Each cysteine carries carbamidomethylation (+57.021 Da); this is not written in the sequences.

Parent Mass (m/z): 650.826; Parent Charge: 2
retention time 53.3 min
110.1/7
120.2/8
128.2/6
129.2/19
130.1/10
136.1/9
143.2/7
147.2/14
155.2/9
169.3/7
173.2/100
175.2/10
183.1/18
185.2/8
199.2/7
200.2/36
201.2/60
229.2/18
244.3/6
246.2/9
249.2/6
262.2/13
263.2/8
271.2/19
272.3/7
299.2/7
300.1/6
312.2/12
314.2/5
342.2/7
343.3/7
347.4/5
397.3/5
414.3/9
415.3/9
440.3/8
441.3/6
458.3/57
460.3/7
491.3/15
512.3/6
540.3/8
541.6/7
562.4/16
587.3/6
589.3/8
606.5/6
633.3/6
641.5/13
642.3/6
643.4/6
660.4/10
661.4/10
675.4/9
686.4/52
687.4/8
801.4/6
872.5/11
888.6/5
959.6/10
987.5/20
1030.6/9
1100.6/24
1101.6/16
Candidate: TVLDADPMPVDK
Conf.: confident
Theoretical neutral mass: 1299.6381 Da | Intensity explained: 52% | Cleavages seen: 9 of 11 | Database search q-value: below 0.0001
Ion assignments:
y1 147.2
y2 262.2
y4 458.3
y5 589.3
y6 686.4
y7 801.4
y8 872.5
y9 987.5
y10 1100.6
b2 201.2
b3 314.2
y1-H2O 129.2
y2-H2O 244.3
y3-H2O 343.3
y4-H2O 440.3
b2-H2O 183.1
a2 173.2
y6+i 687.4
y10+i 1101.6

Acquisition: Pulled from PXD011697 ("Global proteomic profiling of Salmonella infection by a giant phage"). Sample details: organism: Salmonella enterica serovar Typhimurium; material: cells; medium: M9CA medium with glucose. The proteins underwent trypsin digestion. Spectra from Orbitrap Fusion Lumos. Fragment tolerance: 0.5 m/z.